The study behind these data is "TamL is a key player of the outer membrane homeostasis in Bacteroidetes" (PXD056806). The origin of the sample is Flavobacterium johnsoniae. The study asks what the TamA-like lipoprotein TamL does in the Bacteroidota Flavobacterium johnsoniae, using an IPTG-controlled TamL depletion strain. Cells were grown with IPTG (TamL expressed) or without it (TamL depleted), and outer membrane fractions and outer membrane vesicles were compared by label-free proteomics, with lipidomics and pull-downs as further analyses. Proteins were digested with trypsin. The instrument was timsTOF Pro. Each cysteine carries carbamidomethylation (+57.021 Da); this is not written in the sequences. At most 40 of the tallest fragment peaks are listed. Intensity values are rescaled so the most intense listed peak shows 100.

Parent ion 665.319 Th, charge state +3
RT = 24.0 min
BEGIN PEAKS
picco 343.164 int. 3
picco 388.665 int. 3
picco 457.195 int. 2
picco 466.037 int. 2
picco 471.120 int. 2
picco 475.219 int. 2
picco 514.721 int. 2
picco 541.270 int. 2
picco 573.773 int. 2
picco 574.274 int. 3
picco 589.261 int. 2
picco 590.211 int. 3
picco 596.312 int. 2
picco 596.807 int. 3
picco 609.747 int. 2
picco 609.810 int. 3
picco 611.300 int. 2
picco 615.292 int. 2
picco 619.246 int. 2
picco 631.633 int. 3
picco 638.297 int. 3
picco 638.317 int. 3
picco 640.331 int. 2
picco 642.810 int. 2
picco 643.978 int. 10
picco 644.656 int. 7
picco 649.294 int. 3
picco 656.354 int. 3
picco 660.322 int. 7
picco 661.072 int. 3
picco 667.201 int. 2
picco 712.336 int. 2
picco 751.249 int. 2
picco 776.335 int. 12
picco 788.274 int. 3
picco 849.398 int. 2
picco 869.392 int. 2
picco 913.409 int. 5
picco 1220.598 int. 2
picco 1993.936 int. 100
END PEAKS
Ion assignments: {"y5+": 475.219, "y8+": 776.335, "y8++": 388.665, "y9+": 913.409, "y9++": 457.195, "y10++": 514.721, "y18+++": 631.633, "b6+": 656.354, "b10++": 541.270, "b11++": 609.810, "y8-CH4SO+": 712.336, "y9-CH4SO+": 849.398, "p-CH4SO+++": 643.978, "p+": 1993.936}
Likeliest peptide: TRPVAMNPVDHPM(+15.99)GGGEGR (90%)
Mods: oxidation on M13
Molecular formula: C81H132N28O27S2
Explained intensity: 68%
Protein match: Large ribosomal subunit protein uL2 (rplB, A5FMZ7)
Protein positions: 220-238